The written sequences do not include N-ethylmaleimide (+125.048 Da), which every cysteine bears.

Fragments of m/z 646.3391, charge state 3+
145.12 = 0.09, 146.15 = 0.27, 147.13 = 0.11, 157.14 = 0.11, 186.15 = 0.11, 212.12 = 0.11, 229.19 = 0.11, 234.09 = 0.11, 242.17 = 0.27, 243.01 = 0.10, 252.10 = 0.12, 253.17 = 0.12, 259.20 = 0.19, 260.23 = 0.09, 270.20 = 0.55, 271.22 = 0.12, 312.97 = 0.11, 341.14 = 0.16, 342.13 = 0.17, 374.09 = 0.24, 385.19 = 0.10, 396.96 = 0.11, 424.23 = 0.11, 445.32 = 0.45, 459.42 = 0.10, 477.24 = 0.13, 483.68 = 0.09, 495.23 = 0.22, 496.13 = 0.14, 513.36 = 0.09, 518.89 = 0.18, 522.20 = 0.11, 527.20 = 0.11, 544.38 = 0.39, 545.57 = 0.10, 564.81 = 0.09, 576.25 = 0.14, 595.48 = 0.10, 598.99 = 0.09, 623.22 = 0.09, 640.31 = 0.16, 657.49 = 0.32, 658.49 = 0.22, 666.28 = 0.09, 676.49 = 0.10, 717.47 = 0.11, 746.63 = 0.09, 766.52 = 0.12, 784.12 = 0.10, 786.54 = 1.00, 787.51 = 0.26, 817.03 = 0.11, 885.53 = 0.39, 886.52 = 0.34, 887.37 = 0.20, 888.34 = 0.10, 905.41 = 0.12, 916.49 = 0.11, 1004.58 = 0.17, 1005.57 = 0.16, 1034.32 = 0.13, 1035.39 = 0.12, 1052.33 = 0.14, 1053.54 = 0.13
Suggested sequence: (ac)-NLATAYDNFVELVANLK
Confidence: favoured, 70%
Close rivals: other - outside chance, 30%
Observed mass: 1935.995 Da
Ions assigned:
y1: 147.13
b1: 157.14
a2 or y2-H2O: 242.17
b2-NH3: 253.17
y2: 260.23
b2: 270.20
b3: 341.14
b4-H2O: 424.23
y4: 445.32
b5: 513.36
y5: 544.38
y5 iso1: 545.57
b10++: 576.25
y6: 657.49
b6: 676.49
y7: 786.54
y7 iso1: 787.51
y8: 885.53
b8: 905.41

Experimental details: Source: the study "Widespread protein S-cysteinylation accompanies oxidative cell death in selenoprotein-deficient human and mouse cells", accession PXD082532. Organisms in this study: Homo sapiens and Mus musculus. Recorded for this sample: extract: in-gel tryptic digest. The digestion used trypsin. Run on Orbitrap Fusion Lumos, fragmented with HCD. Fragment masses are of low resolution, good to about 0.5 m/z.